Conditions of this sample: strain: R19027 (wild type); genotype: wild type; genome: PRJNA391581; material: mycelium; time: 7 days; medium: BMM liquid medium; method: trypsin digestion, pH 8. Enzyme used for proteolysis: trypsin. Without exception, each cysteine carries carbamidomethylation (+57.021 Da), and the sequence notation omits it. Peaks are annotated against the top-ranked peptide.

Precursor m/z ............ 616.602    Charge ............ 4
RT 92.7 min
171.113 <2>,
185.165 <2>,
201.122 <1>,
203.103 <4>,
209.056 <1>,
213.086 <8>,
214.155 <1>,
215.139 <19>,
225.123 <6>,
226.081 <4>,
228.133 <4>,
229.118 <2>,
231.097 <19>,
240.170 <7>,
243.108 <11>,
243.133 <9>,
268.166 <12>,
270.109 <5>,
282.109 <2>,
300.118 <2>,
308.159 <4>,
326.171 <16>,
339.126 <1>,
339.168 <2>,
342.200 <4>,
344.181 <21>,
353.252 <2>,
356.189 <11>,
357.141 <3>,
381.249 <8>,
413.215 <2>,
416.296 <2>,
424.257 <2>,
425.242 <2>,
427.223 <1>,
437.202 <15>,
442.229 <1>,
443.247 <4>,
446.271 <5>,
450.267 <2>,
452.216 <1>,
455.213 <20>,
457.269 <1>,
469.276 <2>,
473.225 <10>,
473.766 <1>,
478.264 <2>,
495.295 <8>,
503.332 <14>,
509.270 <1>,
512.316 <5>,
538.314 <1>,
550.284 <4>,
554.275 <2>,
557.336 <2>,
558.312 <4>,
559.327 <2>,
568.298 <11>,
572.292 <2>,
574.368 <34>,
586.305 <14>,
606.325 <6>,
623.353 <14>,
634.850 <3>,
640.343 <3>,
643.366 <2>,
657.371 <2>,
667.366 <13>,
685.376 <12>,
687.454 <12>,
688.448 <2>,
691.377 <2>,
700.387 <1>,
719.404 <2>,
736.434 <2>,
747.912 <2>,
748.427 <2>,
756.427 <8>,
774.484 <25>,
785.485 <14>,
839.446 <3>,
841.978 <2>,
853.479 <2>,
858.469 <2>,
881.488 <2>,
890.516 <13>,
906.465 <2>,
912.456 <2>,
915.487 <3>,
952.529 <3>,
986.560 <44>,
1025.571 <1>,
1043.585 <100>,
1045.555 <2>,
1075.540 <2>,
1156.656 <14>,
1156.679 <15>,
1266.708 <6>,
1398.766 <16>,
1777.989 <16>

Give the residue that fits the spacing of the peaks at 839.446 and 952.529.
A gap of 113.083 fits leucine or isoleucine (L/I), residue mass 113.084.

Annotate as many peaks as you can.
- 416.296: y3+ +LRK
- 503.332: y4+ +S
- 574.368: y5+ +A
- 687.454: y6+ +L
- 774.484: y7+ +S
- 986.560: y9+ +PD
- 1043.585: y10+ +G
- 1156.679: y11+ +L
- 1398.766: y13+ +NQ
- 756.427: y14++ +L
- 243.133: b2+ +EL
- 344.181: b3+ +T
- 473.225: b4+ +E
- 586.305: b5+ +L
- 685.376: b6+ +V
- 839.446: b8+ +PG
- 952.529: b9+ +I
- 557.336: y5-NH3+
- 1025.571: y10-H2O+
- 1266.708: y12-H2O+
- 691.377: y13-NH3++
- 747.912: y14-NH3++
- 881.488: y17-NH3++
- 225.123: b2-H2O+
- 326.171: b3-H2O+
- 455.213: b4-H2O+
- 568.298: b5-H2O+
- 667.366: b6-H2O+
- 215.139: a2+
- 558.312: a5+
- 171.113: int. GI
- 201.122: int. SL
- 203.103: int. TE-CO
- 213.086: int. PD
- 228.133: int. LN
- 231.097: int. TE
- 243.108: int. NQ
- 268.166: int. PGI
- 270.109: int. GPD
- 282.109: int. PDS-H2O
- 300.118: int. PDS
- 342.200: int. ELV
- 356.189: int. LNQ
- 357.141: int. GPDS
- 381.249: int. PGIL
- 413.215: int. NQLG
- 443.247: int. TELV
- 469.276: int. ILNQ
- 495.295: int. PGILN
- 623.353: int. PGILNQ

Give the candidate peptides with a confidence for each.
{"ELTELVPGILNQLGPDSLASLRK": "99%"}

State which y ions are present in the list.
y3, y4, y5, y6, y7, y9, y10, y11, y13 and y14.

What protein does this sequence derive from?
Nascent polypeptide-associated complex subunit beta (SMACR_02877, A0A8S8ZTW5), residues 100 to 122.